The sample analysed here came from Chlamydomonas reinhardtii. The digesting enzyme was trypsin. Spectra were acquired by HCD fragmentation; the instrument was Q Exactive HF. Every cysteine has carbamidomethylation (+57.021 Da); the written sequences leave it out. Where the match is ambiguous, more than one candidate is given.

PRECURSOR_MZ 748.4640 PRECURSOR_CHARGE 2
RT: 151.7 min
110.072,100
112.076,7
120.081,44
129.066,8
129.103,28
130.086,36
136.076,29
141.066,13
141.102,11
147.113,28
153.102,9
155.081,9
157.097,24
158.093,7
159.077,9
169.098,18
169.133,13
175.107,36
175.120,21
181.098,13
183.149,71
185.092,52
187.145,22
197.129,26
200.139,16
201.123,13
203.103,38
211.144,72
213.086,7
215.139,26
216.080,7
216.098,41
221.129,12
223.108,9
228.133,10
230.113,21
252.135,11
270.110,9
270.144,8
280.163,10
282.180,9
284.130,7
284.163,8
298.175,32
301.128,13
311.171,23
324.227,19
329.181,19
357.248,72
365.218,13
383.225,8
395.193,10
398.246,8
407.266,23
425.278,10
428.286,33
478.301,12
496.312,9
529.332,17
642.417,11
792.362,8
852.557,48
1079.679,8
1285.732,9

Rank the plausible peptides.
TTLTNLPLITAPIK - very strong, 99%

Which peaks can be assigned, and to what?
{"y1-H2O": 129.103, "y1-NH3": 130.086, "y1": 147.113, "a2": 175.107, "b2-H2O": 185.092, "b2": 203.103, "int(TAP-H2O)": 252.135, "int(TAP)": 270.144, "int(API)": 282.180, "b3-H2O": 298.175, "int(LTN-H2O)": 311.171, "int(LPL)": 324.227, "int(LTN)": 329.181, "y3": 357.248, "int(ITAP)": 383.225, "int(PLIT)": 425.278, "y4": 428.286, "int(PLITA)": 496.312, "y5": 529.332, "y6": 642.417, "y8": 852.557, "y10": 1079.679}

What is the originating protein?
Pyruvate kinase (CHLRE_05g234700v5, A0A2K3DST4), residues 702 to 715.

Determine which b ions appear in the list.
b2.

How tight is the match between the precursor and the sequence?
Referenced to the computed m/z of 748.4583, the error is +7.6 ppm.

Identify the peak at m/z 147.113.
The peak at m/z 147.113 is assigned to y1, which represents the last residue (K), charge 1+.